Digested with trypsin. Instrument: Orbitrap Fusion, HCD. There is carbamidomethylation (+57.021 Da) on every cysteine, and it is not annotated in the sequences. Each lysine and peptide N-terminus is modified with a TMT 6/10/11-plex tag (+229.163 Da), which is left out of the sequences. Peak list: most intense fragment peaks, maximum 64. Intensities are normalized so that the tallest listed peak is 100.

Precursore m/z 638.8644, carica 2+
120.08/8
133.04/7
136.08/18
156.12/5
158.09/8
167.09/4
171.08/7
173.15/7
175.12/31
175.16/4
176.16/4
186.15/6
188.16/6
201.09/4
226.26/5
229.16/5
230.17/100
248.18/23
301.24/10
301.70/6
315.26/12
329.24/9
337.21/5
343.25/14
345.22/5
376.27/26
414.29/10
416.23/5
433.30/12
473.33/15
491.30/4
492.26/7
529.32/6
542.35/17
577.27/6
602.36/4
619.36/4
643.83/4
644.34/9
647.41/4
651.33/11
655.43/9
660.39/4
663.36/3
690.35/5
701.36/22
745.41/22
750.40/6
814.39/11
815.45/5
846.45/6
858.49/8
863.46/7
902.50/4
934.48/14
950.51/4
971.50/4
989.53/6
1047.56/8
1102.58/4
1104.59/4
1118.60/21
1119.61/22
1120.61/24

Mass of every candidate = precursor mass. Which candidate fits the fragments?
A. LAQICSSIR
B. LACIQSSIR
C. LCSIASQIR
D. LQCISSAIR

LAQICSSIR, candidate A. In terms of matched b and y ions, the counts are 8 for A, 6 for B, 4 for C and 4 for D.

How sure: 99%
Peak assignments:
- immonium C(cam), 133.04
- y1-NH3, 158.09
- y1, 175.12
- tag ion, 230.17
- a1, 315.26
- b1, 343.25
- b2, 414.29
- b3, 542.35
- b4, 655.43
- b6, 902.50
- y8, 934.48
- b7, 989.53